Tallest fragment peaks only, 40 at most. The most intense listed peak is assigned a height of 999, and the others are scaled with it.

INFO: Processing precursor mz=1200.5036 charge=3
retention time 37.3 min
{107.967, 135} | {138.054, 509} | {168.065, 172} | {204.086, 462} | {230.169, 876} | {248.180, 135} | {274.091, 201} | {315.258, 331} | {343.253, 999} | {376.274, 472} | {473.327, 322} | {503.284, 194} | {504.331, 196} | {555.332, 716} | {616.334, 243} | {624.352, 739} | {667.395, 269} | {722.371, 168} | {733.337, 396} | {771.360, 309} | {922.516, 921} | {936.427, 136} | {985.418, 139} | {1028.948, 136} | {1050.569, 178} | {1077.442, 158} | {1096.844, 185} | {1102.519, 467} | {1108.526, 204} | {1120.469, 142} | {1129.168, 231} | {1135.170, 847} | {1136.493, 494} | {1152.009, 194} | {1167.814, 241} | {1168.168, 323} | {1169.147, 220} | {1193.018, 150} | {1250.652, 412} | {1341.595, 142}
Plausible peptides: {"[+229.1629]-LPDS[+79.9663]PQRPEPDS[+79.9663]EDDS[+79.9663]DAEQPSAYQK[+229.1629]": "98%"}
Modified residues: a TMT 6/10/11-plex tag on the N-terminus, phosphorylation on S4, phosphorylation on S12, phosphorylation on S16 and a TMT 6/10/11-plex tag on K26 | Calculated mass: 3598.4833 Da | Bonds covered: 9 of 25 | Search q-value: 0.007 | Order taken from the database: P2-D3, S4-D11, S12-D17, A18-E19, P21-A23
Peaks accounted for: intact tag (230.17), a1 (315.26), b1 (343.25), y1 (376.27), b7-H3PO4 2+ (503.28), y2 (504.33), b3 (555.33), b9-H3PO4 2+ (616.33), b4-H3PO4 (624.35), y3 (667.40), b11-H3PO4 2+ (722.37), b11 2+ (771.36), y6 (922.52), b15-H3PO4 2+ (985.42), y7 (1050.57), y9 (1250.65)

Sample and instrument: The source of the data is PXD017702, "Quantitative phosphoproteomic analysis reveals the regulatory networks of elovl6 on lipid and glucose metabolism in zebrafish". Taxonomy: Danio rerio. The protease used was trypsin. The spectra come from Q Exactive Plus, and fragmentation was by HCD.